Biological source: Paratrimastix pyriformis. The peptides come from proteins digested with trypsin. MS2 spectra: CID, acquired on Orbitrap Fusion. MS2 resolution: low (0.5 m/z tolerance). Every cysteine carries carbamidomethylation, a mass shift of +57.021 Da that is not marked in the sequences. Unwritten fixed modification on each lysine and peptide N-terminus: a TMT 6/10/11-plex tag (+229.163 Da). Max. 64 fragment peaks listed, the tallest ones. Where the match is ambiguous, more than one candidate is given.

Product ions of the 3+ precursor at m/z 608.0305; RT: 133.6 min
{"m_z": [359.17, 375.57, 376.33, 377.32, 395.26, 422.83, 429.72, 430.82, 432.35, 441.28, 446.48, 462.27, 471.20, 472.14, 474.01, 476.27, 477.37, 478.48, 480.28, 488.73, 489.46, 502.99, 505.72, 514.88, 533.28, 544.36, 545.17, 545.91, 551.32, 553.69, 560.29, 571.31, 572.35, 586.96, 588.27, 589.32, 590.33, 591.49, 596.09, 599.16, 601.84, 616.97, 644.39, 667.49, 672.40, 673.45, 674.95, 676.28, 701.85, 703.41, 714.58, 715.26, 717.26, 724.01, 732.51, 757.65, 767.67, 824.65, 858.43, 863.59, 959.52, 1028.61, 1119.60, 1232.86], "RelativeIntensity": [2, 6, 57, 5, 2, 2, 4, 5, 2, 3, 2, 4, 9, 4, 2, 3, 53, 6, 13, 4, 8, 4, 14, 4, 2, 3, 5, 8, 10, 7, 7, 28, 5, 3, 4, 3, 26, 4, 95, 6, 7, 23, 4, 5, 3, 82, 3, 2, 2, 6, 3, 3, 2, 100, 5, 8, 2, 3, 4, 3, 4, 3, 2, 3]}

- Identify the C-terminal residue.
  K, that is, lysine.

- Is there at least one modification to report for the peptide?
  No, none.

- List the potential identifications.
  - SLDVLTTCLITK, probability 99%

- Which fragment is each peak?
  [(376.33, "y1"), (377.32, "y1 isotope"), (471.20, "b7-H2O(2+)"), (477.37, "y2"), (478.48, "y2 isotope"), (480.28, "b7(2+)"), (551.32, "b8-H2O(2+)"), (590.33, "y3 or y8(2+)"), (616.97, "b9(2+)"), (644.39, "b4"), (673.45, "b10(2+)"), (703.41, "y4"), (724.01, "b11(2+)"), (858.43, "b6"), (863.59, "y5"), (959.52, "b7"), (1119.60, "b8"), (1232.86, "b9")]

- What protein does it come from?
  Pre-mRNA-splicing factor ATP-dependent RNA helicase prp16 (PAPYR_6608, A0ABQ8UET9), residues 381 to 392.

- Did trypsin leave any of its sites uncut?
  The peptide contains none.

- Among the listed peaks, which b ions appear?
  b4, b6, b7, b8, b9, b10 and b11.